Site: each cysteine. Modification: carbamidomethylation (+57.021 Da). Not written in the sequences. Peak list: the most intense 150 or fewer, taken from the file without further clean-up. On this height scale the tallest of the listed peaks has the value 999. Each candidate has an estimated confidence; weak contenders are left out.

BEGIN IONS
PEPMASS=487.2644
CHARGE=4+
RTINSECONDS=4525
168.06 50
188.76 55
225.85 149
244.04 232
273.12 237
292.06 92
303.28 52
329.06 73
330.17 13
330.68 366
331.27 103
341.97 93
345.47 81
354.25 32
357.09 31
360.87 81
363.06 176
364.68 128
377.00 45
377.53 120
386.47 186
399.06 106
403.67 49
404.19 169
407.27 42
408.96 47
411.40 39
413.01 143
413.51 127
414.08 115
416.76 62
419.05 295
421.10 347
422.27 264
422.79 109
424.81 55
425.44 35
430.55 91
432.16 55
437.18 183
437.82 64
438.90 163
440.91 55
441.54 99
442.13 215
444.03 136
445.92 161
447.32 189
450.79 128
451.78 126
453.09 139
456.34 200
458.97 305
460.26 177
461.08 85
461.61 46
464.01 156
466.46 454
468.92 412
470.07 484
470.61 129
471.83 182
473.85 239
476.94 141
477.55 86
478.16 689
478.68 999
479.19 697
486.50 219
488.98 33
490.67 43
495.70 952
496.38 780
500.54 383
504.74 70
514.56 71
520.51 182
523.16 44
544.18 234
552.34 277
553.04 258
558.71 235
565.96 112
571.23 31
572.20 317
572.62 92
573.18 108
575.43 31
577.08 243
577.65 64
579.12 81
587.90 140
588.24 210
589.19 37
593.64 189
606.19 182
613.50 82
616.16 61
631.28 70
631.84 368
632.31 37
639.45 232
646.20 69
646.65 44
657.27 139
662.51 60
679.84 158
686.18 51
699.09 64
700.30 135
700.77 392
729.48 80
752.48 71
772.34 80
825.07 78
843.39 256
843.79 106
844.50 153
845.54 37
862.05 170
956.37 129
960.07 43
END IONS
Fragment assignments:
y3 +LAK: 331.27
y5 +DF: 593.64
y11²⁺: 588.24
b5: 500.54
b10: 843.39
b11²⁺ +L: 479.19
y5-H2O: 575.43
b11-H2O²⁺: 470.07
Leading candidate: TAQ(deam)TPGGTGALRVAADFLAK
Confidence: good
Mods: deamidation on Q3; Molecular formula: C85H140N24O28; Monoisotopic mass: 1945.0269 Da; Precursor mass error: +0.8 ppm; Bond coverage: 6 of 19; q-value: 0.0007; Protein match: Aspartate aminotransferase (aspC, P00509); Precursor neutral mass: 1945.028 Da; Order taken from the database: T1-P5, G6-G9, R12-A15, D16-F17, L18-K20

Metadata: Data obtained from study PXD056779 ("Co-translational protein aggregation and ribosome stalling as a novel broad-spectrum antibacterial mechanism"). The sample is from Escherichia coli. The sample: material: cells. Protein cleavage by trypsin. Measured on LTQ Orbitrap Elite. Fragment masses are of low resolution, good to about 0.5 m/z.